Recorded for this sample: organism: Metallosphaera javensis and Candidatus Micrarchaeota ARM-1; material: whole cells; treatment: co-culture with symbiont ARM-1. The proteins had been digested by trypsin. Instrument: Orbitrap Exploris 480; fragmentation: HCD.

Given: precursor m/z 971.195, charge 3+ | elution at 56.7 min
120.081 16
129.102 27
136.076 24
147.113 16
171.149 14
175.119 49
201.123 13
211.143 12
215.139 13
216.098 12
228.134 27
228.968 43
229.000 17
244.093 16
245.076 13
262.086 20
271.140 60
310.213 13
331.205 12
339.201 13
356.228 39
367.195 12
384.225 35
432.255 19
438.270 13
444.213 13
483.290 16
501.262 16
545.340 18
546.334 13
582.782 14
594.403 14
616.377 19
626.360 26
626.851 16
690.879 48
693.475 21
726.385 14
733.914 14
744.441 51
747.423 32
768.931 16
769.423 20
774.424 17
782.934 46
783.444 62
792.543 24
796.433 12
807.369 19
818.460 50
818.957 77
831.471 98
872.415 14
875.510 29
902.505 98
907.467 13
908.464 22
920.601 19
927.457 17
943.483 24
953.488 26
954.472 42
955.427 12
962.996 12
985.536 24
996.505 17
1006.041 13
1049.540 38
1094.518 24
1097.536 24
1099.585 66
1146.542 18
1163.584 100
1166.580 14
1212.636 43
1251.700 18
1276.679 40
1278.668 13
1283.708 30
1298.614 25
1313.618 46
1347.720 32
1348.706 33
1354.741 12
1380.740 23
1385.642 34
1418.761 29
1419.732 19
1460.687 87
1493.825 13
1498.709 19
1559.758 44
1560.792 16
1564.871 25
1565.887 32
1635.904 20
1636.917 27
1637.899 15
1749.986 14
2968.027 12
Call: KRPIVVVQSEDELAAINM[+15.9949]ASGAALTGVR 99%
Mods: oxidation on M18
Molecular formula: C124H215N37O41S
Matched intensity: 49%
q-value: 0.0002
Residues the ladder does not order: K1-V5, S9-D11, G21-A22, G26-V27
Labelled peaks: 175.119 [y1]; 216.098 [internal ASG]; 310.213 [internal PIV]; 331.205 [y3]; 432.255 [y4]; 545.340 [y5]; 594.403 [b5]; 616.377 [y6]; 626.360 [b11^2]; 690.879 [b12^2]; 693.475 [b6]; 744.441 [y8]; 747.423 [b13^2]; 774.424 [b14-NH3^2]; 782.934 [b14^2]; 792.543 [b7]; 818.460 [b15^2]; 818.957 [b15^2 iso1]; 831.471 [y9]; 902.505 [y10]; 920.601 [b8]; 985.536 [y11-CH4SO]; 996.505 [y20^2]; 1049.540 [y11]; 1099.585 [y12-CH4SO]; 1146.542 [y12-NH3]; 1163.584 [y12]; 1251.700 [b11]; 1276.679 [y13]; 1283.708 [y14-CH4SO]; 1347.720 [y14]; 1354.741 [y15-CH4SO]; 1380.740 [b12]; 1418.761 [y15]; 1493.825 [b13]; 1564.871 [b14]; 1565.887 [b14 iso1]; 1635.904 [b15]; 1636.917 [b15 iso1]